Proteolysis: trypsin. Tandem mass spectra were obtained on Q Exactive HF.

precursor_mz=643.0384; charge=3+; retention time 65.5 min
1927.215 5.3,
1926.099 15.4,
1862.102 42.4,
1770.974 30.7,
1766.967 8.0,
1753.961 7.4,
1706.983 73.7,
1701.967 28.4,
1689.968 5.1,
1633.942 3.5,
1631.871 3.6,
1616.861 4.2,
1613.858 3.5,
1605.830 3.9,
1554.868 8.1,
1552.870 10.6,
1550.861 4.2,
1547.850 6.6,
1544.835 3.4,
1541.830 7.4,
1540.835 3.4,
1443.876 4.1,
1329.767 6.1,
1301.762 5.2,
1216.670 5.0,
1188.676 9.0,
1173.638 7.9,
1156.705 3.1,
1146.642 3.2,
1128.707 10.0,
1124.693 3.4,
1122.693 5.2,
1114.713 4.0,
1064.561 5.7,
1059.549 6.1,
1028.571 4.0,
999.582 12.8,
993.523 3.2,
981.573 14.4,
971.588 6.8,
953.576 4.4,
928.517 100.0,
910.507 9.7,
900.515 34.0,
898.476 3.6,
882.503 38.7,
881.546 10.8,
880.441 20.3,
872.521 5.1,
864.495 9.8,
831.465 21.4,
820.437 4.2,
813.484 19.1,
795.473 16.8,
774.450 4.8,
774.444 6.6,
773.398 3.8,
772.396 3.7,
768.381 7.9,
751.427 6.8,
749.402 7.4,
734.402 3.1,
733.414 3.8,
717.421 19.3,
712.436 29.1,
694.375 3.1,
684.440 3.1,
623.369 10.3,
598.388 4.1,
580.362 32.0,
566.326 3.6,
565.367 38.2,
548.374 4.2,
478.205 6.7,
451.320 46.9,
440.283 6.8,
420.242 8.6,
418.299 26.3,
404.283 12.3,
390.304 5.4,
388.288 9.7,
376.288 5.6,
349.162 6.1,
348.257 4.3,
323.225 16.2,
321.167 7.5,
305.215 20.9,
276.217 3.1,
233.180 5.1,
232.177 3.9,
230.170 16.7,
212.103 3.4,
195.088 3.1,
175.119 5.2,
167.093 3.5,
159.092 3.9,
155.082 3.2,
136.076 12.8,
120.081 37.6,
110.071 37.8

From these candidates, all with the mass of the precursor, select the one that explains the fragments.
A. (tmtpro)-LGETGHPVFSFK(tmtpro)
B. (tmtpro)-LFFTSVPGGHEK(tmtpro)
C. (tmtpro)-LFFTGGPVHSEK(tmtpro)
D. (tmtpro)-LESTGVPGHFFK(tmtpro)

B, peptide (tmtpro)-LFFTSVPGGHEK(tmtpro). Matched b and y ions: 3 for A, 12 for B, 6 for C and 4 for D.

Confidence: 0.99
Assignments:
m/z 451.320: y1
m/z 580.362: y2
m/z 717.421: y3
m/z 774.444: y4
m/z 831.465: y5
m/z 928.517: y6
m/z 418.299: b1
m/z 565.367: b2
m/z 712.436: b3
m/z 813.484: b4
m/z 900.515: b5
m/z 999.582: b6
m/z 910.507: y6-H2O
m/z 795.473: b4-H2O
m/z 882.503: b5-H2O
m/z 981.573: b6-H2O
m/z 390.304: a1
m/z 684.440: a3
m/z 872.521: a5
m/z 971.588: a6
m/z 155.082: PG internal
m/z 167.093: GH-CO internal
m/z 195.088: GH internal
m/z 212.103: PGG internal
m/z 349.162: PGGH internal
m/z 478.205: PGGHE internal
m/z 110.071: imm. H
m/z 120.081: imm. F
m/z 305.215: tag ion
Looks chimeric with: (tmtpro)-LM(ox)EADIAIQGDK(tmtpro) [z=3] - y3 623.369, b3 694.375, y4 751.427, b5 880.441, b6 993.523, b7 1064.561